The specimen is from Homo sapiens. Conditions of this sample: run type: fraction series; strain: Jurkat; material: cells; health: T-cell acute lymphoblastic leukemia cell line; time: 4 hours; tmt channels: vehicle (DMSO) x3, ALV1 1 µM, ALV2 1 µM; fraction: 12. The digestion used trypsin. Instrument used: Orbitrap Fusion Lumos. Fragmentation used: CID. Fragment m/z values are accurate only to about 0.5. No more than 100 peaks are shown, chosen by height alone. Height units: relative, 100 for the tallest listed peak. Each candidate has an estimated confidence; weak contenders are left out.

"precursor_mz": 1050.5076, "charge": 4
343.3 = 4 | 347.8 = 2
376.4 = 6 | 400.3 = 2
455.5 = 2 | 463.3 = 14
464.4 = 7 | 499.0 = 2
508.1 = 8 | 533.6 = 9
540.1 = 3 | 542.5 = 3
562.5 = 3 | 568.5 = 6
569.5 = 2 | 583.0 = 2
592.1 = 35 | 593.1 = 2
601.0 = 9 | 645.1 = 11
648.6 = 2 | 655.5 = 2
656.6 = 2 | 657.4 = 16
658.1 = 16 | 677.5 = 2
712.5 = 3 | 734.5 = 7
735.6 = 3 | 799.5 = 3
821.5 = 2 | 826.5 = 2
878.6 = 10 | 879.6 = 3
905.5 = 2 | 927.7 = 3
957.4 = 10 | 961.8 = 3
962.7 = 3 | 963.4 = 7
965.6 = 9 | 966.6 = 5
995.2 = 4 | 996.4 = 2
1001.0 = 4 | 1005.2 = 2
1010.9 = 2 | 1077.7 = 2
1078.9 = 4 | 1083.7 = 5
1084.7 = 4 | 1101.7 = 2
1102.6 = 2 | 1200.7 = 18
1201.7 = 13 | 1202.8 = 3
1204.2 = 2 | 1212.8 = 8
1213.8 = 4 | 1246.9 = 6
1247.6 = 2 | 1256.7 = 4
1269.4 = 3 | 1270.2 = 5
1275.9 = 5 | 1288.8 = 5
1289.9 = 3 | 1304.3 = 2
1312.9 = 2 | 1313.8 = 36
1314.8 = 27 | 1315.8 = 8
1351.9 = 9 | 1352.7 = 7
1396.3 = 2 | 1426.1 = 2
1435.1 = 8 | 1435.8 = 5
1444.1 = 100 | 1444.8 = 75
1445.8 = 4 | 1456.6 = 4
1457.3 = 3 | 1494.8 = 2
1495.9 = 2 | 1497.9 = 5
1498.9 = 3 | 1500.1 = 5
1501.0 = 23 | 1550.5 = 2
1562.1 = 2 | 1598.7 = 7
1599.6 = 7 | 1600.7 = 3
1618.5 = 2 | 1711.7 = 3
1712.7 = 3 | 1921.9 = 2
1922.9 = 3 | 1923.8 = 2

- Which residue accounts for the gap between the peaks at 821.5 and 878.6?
  A difference of 57.1 is observed; it matches glycine (G), residue mass 57.0.

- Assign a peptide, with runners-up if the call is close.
    [+229.1629]-LPQSGSQSSVIPSPPEDDEEEDNDEPLLSGSGDVSK[+229.1629]: 0.99

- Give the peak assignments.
  1444.1 = y25^2, 1313.8 = b11, 592.1 = b10-H2O^2, 1314.8 = b11 isotope, 1200.7 = b10, 657.4 = b11^2, 463.3 = y2, 1201.7 = b10 isotope, 645.1 = y11^2, 878.6 = y7, 601.0 = b10^2, 965.6 = y8, 1351.9 = y23^2, 734.5 = y5, 568.5 = b3, 376.4 = y1, 1083.7 = b9-H2O, 1288.8 = y11, 1497.9 = b13, 966.6 = y8 isotope, 343.3 = b1, 1289.9 = y11 isotope, 712.5 = b5, 1498.9 = b13 isotope, 879.6 = y7 isotope, 562.5 = y3, 927.7 = b7, 799.5 = b6, 735.6 = y5 isotope, 821.5 = y6, 655.5 = b4, 677.5 = y4, 569.5 = b3 isotope, 1101.7 = b9

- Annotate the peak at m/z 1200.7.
  At m/z 1200.7 the ion is b10, which denotes the first 10 residues (LPQSGSQSSV), charge 1+.

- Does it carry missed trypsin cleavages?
  Count: 0.